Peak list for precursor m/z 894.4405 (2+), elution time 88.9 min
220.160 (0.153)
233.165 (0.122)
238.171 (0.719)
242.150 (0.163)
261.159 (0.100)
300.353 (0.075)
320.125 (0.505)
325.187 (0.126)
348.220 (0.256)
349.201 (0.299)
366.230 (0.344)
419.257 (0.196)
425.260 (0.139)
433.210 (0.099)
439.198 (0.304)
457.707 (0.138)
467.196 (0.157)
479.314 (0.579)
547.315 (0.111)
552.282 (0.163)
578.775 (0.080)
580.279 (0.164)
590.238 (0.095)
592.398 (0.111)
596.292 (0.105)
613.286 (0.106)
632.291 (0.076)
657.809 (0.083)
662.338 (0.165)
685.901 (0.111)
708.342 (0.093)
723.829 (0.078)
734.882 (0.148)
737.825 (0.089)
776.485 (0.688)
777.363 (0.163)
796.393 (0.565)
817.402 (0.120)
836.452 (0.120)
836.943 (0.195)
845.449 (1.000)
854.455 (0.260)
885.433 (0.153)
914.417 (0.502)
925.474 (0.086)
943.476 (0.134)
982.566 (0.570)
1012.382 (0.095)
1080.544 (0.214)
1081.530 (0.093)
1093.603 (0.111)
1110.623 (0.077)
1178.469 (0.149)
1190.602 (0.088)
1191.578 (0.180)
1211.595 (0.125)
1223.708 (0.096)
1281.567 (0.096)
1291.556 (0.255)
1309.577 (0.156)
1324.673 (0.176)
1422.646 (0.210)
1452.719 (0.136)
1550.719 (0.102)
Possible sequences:
1. FGDFLQHS(+79.97)PSILQSK(+4.03), 99%
Modifications: phosphorylation on S8 and a SILAC label on K15
Chemical formula: C78H115[2H]4N20O26P
Monoisotopic mass: 1786.8593 Da
Precursor error: +4.0 ppm
Species: Homo sapiens
Order taken from the database: F1-D3, P9-S10, S14-K15
Fragment ions: y2-H2O 220.160 | internal FL-CO 233.165 | y2 238.171 | internal LQ 242.150 | internal FL 261.159 | b3 320.125 | y3-H2O 348.220 | y3-NH3 349.201 | y3 366.230 | internal GDFL 433.210 | a4 439.198 | b8-H3PO4^2 457.707 | b4 467.196 | y4 479.314 | a5 552.282 | b5 580.279 | b10-NH3^2 590.238 | y5 592.398 | y10-NH3^2 596.292 | y12-H3PO4^2 685.901 | b6 708.342 | y12^2 734.882 | y7 776.485 | parent-H3PO4^2 845.449 | parent-H2O^2 885.433 | b8-H3PO4 914.417 | y8-H2O 925.474 | y8 943.476 | y9-H3PO4 982.566 | b8 1012.382 | y9 1080.544 | y10-H3PO4 1110.623 | b10-H2O 1178.469 | y10-H2O 1190.602 | y10-NH3 1191.578 | b11-H3PO4 1211.595 | y11-H3PO4 1223.708 | a11 1281.567 | b11-H2O 1291.556 | b11 1309.577 | b12-H3PO4 1324.673 | b12 1422.646 | b13-H3PO4 1452.719 | b13 1550.719

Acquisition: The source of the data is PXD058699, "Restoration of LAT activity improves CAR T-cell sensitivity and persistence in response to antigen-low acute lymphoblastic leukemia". Origin (species): Homo sapiens. Sample details: strain: Jurkat (CD22BBz CAR clone) co-incubated with NALM6; material: cells; time: 15 min co-incubation; extract: phosphopeptides (TiO2 and Fe-NTA enrichment); fraction: high pH fraction 6. Proteolysis was carried out with trypsin. Instrument: Q Exactive HF-X (fragmentation by HCD).